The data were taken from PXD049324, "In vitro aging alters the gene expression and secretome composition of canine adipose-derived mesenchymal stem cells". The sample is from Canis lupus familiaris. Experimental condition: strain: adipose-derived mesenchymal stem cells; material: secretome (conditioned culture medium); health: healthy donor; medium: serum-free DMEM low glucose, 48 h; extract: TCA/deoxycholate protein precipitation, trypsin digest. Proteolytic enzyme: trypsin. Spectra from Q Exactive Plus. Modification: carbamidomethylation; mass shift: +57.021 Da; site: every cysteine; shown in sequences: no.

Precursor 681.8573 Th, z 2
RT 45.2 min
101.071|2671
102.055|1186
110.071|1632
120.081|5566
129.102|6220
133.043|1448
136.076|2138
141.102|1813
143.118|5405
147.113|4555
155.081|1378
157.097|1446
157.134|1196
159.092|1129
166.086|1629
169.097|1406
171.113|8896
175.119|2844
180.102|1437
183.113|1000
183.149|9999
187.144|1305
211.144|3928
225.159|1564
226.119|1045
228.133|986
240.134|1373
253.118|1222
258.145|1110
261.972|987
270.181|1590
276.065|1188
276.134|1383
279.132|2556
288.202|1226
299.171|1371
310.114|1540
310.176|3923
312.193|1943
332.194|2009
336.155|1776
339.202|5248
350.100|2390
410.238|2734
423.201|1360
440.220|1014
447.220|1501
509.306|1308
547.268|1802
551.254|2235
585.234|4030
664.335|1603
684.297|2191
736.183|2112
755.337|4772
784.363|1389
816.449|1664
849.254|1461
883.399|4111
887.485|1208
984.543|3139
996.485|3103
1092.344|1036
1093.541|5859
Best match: GLVPLQAVCDYK (high, 99%)
Modifications: only the fixed ones | Calculated monoisotopic mass: 1361.7013 Da | Explained intensity: 47% | Bonds covered: 9 of 11 | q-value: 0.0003 | Protein match: Plectin (PLEC, A0A8I3N0L9) | Location: 884-895 | Precursor neutral mass: 1361.700 Da
Assigned peaks:
  147.113 y1
  310.176 y2
  585.234 y4
  684.297 y5
  755.337 y6
  883.399 y7
  996.485 y8
  1093.541 y9
  547.268 y9^2
  171.113 b2
  270.181 b3
  129.102 y1-H2O
  143.118 a2
  299.171 int QAV
  339.202 int PLQ
  410.238 int PLQA
  509.306 int PLQAV
  101.071 immonium Q
  133.043 immonium C(cam)
  136.076 immonium Y